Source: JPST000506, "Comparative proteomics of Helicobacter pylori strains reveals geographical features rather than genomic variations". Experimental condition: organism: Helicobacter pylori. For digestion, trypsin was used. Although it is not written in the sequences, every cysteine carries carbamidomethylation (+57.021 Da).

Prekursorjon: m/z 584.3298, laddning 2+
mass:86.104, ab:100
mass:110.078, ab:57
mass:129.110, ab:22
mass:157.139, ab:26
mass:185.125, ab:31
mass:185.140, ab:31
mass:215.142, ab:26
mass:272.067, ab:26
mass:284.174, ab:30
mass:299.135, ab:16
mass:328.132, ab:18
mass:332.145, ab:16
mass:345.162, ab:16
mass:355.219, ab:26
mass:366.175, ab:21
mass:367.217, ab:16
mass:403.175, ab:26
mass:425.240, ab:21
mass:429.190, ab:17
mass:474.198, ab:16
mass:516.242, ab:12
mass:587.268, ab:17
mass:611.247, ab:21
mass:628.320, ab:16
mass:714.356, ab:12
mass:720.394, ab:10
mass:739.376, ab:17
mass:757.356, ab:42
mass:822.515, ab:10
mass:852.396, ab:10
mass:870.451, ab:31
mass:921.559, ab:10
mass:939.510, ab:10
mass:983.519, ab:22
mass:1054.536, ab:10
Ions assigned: a2+ 157.139 | b2+ 185.125 | y2+ 284.174 | y3+ 355.219 | internal ECIA 474.198 | internal LLEC 516.242 | y5+ 628.320 | y6-H2O+ 739.376 | y6+ 757.356 | y7+ 870.451 | y8+ 983.519 | y9+ 1054.536
Match: LALLECIAHK [confident, 99%]
Modifications: only the fixed ones; Molecular formula: C52H90N14O14S; Matched intensity: 34%; Backbone bonds with an ion: 7 of 9; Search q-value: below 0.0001; Order taken from the database: C6-I7, H9-K10